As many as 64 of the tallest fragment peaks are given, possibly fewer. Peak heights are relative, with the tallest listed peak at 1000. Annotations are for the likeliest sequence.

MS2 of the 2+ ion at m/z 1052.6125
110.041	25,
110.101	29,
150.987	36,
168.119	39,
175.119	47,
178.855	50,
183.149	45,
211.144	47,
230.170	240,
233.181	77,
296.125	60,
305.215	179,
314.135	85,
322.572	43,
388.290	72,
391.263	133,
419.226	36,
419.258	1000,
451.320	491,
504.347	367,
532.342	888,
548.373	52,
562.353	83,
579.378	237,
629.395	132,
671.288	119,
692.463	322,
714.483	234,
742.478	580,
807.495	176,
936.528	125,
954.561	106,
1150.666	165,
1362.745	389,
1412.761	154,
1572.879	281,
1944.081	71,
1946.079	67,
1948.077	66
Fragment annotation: y1 +K(tmtpro) 451.32, y2 +Q 579.38, y3 +I 692.46, y4 +D 807.50, y5 +Q(deam) 936.53, y7 +TI 1150.67, y9 +PD 1362.75, y11 +PL 1572.88, b1 +(tmtpro)-N 419.26, b2 +L 532.34, b3 +P 629.40, b4 +L 742.48, b6 +PD 954.56, b10 1412.76, y2-NH3 562.35, a1 391.26, a2 504.35, a4 714.48, internal-LP-CO 183.15, internal-LP 211.14, internal-PDT-H2O 296.13, internal-PDT 314.14, internal-PDTIQ(deam)D 671.29, cleaved tag 305.22
Assignment: (tmtpro)-NLPLPDTIQ(deam)DIQK(tmtpro)
Conf.: 99%
Elemental formula: C82[13C]14H160N18[15N]4O29
Precursor error: +1.5 ppm
Share of listed intensity explained: 87%
Cleavages seen: 10 of 12
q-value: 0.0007
Source protein: Solute carrier family 22 member 12 (Slc22a12, Q8CFZ5)
Location: 520-532
Organism: Mus musculus
Measured neutral mass: 2103.210 Da
Order taken from the database: P5-D6, T7-I8

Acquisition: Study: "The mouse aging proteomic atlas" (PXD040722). Species sampled: Mus musculus. Recorded for this sample: strain: C57BL/6J; genotype: wild type; mixed in run: ages 6, 15, 24 and 30 months. The proteins underwent trypsin digestion. Mass spectrometer used: Orbitrap Fusion Lumos.